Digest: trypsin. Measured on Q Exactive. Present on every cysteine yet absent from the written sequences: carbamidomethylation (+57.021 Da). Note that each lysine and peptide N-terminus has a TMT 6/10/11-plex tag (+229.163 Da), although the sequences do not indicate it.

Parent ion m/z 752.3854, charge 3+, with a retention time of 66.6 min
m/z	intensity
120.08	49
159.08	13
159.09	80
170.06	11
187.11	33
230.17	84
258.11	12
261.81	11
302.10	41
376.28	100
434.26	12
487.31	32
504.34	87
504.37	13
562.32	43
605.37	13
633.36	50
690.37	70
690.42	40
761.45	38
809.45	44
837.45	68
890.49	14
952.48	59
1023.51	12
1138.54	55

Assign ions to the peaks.
376.28 = y1 +K; 504.34 = y2 +Q; 690.42 = y3 +W; 761.45 = y4 +A; 890.49 = y5 +E; 434.26 = b2 +FG; 562.32 = b3 +Q; 633.36 = b4 +A; 837.45 = b6 +GF; 952.48 = b7 +N[Deamidated]; 1023.51 = b8 +A; 1138.54 = b9 +D; 487.31 = y2-NH3; 809.45 = a6; 258.11 = internal QE; 302.10 = internal N[Deamidated]AD; 120.08 = immonium F; 159.09 = immonium W; 230.17 = tag ion

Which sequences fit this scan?
FGQAGFN[Deamidated]ADVQEAWQK (0.99)

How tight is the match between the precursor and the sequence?
Theoretical m/z = 752.3881, thus error = -3.6 ppm.

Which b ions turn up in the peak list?
b2, b3, b4, b6, b7, b8 and b9.

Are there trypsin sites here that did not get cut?
There are none.

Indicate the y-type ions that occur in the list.
y1, y2, y3, y4 and y5.